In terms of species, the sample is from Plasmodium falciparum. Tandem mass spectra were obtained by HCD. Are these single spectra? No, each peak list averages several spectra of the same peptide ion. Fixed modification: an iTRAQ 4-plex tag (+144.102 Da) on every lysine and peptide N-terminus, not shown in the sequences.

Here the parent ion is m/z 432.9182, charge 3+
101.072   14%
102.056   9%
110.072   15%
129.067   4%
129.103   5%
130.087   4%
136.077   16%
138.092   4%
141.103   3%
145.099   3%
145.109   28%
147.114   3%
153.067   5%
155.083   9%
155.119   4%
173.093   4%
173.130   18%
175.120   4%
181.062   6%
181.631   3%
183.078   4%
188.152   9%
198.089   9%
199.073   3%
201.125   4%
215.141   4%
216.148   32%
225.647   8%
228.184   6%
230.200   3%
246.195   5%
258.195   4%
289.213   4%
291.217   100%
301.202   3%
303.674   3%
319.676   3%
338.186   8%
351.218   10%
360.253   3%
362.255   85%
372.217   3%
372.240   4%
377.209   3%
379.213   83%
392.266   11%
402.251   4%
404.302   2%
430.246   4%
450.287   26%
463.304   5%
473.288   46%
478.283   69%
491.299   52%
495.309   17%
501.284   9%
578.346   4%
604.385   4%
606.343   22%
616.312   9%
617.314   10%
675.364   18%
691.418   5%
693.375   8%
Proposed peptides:
1) AYVQSIEAK (confidence 99%)
Modified residues: only the fixed ones
Chemical formula: C53[13C]6H97N13[15N]2O17
Monoisotopic mass: 1295.7329 Da
Matched intensity: 75%
Residues the ladder does not order: none
Matched peaks: 291.217 y1, 362.255 y2, 379.213 b2, 478.283 b3, 491.299 y3, 473.288 y3-H2O, 216.148 b1, 145.109 cleaved tag, 450.287 a3, 606.343 b4, 675.364 b5-H2O, 173.130 SI-CO internal, 136.077 imm(Y), 101.072 imm(Q), 351.218 a2, 188.152 a1, 102.056 imm(E), 693.375 b5, 691.418 y5, 604.385 y4, 201.125 SI internal, 578.346 a4, 181.631 y2^2+